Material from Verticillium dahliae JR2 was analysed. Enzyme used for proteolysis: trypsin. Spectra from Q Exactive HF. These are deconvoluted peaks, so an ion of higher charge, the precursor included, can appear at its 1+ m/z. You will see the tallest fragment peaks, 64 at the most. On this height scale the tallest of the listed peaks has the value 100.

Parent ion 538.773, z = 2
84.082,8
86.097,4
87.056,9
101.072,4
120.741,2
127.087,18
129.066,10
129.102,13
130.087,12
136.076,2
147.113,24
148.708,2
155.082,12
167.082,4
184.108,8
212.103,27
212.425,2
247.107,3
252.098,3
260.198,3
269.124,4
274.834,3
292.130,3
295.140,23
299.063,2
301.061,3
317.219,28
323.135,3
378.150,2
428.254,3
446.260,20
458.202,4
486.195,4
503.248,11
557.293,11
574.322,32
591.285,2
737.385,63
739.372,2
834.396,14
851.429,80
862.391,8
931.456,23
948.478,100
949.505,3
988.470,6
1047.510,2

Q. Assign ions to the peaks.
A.
y1 +K: 147.113
y2 +L: 260.198
y3 +G: 317.219
y4 +E: 446.260
y5 +Q: 574.322
y6 +Y: 737.385
y7 +N: 851.429
y8 +P: 948.478
b2 +AG: 129.066
y1-H2O: 129.102
y1-NH3: 130.087
y4-H2O: 428.254
y5-NH3: 557.293
y7-NH3: 834.396
y8-NH3: 931.456
y9-NH3: 988.470
b4-NH3: 323.135
b5-NH3: 486.195
a2: 101.072
GP-CO internal: 127.087
GP internal: 155.082
PN-CO internal: 184.108
PN internal: 212.103
GPN internal: 269.124
YQ internal: 292.130
K-NH3 immonium: 84.082
L/I immonium: 86.097
N immonium: 87.056
Y immonium: 136.076

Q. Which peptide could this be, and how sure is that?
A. AGPNYQEGLK - 0.99

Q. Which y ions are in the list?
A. y1, y2, y3, y4, y5, y6, y7 and y8.

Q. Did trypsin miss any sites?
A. None present.

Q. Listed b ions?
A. b2.